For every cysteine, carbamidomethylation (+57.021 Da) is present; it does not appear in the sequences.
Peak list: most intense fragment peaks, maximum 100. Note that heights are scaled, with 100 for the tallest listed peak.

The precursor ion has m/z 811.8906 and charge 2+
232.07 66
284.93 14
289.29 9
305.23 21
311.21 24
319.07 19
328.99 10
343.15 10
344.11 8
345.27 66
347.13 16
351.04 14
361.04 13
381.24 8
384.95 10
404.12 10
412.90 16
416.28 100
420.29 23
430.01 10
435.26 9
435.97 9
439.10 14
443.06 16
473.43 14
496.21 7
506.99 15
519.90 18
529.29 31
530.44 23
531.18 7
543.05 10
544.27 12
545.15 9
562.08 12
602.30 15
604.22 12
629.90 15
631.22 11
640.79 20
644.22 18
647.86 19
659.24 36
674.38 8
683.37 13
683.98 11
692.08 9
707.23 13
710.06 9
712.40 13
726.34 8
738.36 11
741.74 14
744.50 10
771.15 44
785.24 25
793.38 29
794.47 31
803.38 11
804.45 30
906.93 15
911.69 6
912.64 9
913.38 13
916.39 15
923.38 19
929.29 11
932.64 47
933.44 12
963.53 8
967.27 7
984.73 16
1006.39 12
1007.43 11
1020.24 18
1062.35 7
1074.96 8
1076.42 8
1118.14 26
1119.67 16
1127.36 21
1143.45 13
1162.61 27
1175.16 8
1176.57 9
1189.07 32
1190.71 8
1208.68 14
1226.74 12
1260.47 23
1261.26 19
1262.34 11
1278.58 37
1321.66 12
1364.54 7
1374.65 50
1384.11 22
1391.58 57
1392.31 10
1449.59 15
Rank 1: AGTMSGGEQQM[Oxidation]LAIGR
Match probability: 99%
Molecular formula: C64H111N21O24S2; Bonds covered: 8 of 15; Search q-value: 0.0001; Protein match: High-affinity branched-chain amino acid transport ATP-binding protein LivF (livF, P22731); Location: 135-150; Protein's organism: Escherichia coli; Observed mass: 1621.767 Da
Assignments: y2 (232.07); b4-H2O (343.15); y3 (345.27); b4 (361.04); y4 (416.28); a5 (420.29); y5 (529.29); y9^2+ (531.18); b7-H2O (544.27); b7 (562.08); b8-NH3 (674.38); y7 (804.45); b10-H2O (929.29); y8 (932.64); y8 13C (933.44); b11-H2O (1076.42); b12-NH3 (1190.71); b13-H2O (1260.47); b13 (1278.58); b14-NH3 (1374.65); b14 (1391.58)

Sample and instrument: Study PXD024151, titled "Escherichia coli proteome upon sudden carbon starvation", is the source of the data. This sample is of Escherichia coli origin. The sample: material: cells. The protease here was trypsin. How were the spectra acquired? On LTQ Orbitrap Elite, using CID. Fragment m/z values are accurate only to about 0.5.